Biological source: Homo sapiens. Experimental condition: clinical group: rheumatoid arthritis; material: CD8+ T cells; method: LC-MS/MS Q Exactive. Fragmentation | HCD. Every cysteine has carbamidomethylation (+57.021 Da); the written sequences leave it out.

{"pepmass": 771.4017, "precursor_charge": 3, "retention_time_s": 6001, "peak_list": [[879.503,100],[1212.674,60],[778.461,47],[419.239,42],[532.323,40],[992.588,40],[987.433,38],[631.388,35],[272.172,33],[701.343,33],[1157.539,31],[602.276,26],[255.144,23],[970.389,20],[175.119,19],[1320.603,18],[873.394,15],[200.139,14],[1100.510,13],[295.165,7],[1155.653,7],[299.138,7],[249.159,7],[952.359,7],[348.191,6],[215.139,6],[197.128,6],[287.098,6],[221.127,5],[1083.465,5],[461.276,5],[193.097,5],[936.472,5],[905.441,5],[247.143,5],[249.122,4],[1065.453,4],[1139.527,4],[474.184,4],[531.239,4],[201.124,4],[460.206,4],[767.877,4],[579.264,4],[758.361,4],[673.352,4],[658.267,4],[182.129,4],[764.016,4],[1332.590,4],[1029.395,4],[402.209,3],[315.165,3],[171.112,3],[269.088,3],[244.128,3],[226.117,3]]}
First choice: KDTDAAVGDNIGYITFVLFPR
Confidence: near certain, 99%
Mods: none | Chemical formula: C106H162N26O32 | Calculated mass: 2311.1848 Da | Explained intensity: 85% | Backbone bonds with an ion: 18 of 20 | Measured neutral mass: 2311.183 Da | Residues whose order the peaks leave open: K1-D2, T3-D4
Peak annotations:
m/z 175.12: y1+
m/z 272.17: y2+
m/z 419.24: y3+
m/z 532.32: y4+
m/z 631.39: y5+
m/z 778.46: y6+
m/z 879.50: y7+
m/z 992.59: y8+
m/z 1155.65: y9+
m/z 1212.67: y10+
m/z 244.13: b2+
m/z 460.21: b4+
m/z 531.24: b5+
m/z 602.28: b6+
m/z 701.34: b7+
m/z 758.36: b8+
m/z 873.39: b9+
m/z 987.43: b10+
m/z 1100.51: b11+
m/z 1157.54: b12+
m/z 1320.60: b13+
m/z 767.88: b15++
m/z 255.14: y2-NH3+
m/z 402.21: y3-NH3+
m/z 226.12: b2-H2O+
m/z 1139.53: b12-H2O+
m/z 673.35: a7+
m/z 171.11: int AV
m/z 197.13: int IT-H2O
m/z 215.14: int IT
m/z 221.13: int TF-CO
m/z 247.14: int FV
m/z 249.12: int TF
m/z 287.10: int GDN
m/z 348.19: int TFV
m/z 461.28: int ITFV